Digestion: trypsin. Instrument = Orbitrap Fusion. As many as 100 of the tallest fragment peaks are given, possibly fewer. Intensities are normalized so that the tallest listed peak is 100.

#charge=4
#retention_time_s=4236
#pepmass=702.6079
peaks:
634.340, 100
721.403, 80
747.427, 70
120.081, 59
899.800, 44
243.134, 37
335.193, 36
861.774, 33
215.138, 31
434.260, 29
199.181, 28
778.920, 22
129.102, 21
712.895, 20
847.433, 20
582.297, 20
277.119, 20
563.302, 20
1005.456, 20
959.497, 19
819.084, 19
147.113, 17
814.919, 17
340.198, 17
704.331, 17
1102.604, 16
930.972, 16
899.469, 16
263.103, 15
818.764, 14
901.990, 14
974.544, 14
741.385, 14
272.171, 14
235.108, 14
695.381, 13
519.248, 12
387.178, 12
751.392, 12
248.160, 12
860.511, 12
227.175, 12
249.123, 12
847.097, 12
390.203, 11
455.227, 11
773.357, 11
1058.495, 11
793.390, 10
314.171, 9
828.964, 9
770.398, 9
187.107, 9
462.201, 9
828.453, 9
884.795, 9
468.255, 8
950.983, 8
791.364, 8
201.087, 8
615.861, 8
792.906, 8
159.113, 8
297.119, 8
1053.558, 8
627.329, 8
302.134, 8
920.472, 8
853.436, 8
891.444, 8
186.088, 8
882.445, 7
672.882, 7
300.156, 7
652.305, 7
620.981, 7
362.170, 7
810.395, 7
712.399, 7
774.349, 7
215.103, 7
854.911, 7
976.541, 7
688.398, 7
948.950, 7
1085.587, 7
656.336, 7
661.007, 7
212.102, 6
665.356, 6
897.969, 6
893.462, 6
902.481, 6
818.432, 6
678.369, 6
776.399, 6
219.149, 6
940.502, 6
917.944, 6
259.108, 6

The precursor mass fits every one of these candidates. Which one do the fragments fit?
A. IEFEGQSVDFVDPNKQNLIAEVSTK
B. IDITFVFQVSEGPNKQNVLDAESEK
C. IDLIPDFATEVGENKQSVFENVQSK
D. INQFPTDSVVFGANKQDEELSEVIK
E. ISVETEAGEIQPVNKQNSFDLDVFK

The answer is A, IEFEGQSVDFVDPNKQNLIAEVSTK.

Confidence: 0.99
Peak identities:
120.081,immonium F
129.102,y1-H2O
147.113,y1
159.113,int. SV-CO
186.088,int. GQ
187.107,int. SV
199.181,int. LI-CO
201.087,int. AE
212.102,int. PN
215.103,int. VD
215.138,a2
227.175,int. LI
235.108,int. DF-CO
243.134,b2
248.160,y2
249.123,int. EF-CO
259.108,int. EF-H2O
263.103,int. DF
277.119,int. EF
300.156,int. AEV
302.134,int. SVD
314.171,int. IAE
335.193,y3
340.198,int. PNK
362.170,int. VDF
390.203,b3
434.260,y4
455.227,int. DPNK
462.201,int. FEGQ
468.255,int. PNKQ
519.248,b4
563.302,y5
582.297,int. PNKQN
615.861,y11^2
634.340,y6
672.882,y12^2
695.381,int. PNKQNL
704.331,b6
712.399,y13-H2O^2
712.895,y13-NH3^2
721.403,y13^2
747.427,y7
770.398,y14-NH3^2
773.357,b7-H2O
778.920,y14^2
791.364,b7
828.453,y15^2
860.511,y8
893.462,y16-NH3^2
901.990,y16^2
950.983,y17-NH3^2
959.497,y17^2
974.544,y9
1005.456,b9
1085.587,y10-NH3
1102.604,y10